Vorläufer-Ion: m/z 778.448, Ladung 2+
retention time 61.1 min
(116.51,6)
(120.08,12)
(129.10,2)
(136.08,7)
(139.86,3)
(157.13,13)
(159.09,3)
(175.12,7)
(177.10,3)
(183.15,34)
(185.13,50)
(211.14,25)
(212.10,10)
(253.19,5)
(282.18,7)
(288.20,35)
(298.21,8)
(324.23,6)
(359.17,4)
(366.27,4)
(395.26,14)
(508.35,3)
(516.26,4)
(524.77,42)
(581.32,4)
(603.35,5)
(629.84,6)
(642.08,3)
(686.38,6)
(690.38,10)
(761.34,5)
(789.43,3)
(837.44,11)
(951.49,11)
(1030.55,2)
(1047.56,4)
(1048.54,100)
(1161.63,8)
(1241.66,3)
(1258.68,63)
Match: IALPLPNFSSLN(deam)LR (prob. 0.99)
Calculated monoisotopic mass: 1554.8770 Da
Share of listed intensity explained: 91%
Backbone bonds with an ion: 10 of 13
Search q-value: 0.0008
Assignments: 175.12 [y1], 288.20 [y2], 603.35 [y5], 690.38 [y6], 837.44 [y7], 951.49 [y8], 1048.54 [y9], 524.77 [y9^2], 1161.63 [y10], 581.32 [y10^2], 1258.68 [y11], 629.84 [y11^2], 686.38 [y12^2], 185.13 [b2], 298.21 [b3], 395.26 [b4], 508.35 [b5], 516.26 [y9-17^2], 1241.66 [y11-17], 157.13 [a2], 183.15 [internal LP-28], 211.14 [internal LP], 212.10 [internal PN], 282.18 [internal ALP], 324.23 [internal LPL], 359.17 [internal PNF], 120.08 [Imm-F]

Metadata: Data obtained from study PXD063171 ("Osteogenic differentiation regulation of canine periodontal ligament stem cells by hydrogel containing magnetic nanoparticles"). The specimen is from Canis lupus lupus. The proteins had been digested by trypsin. Instrument = Q Exactive.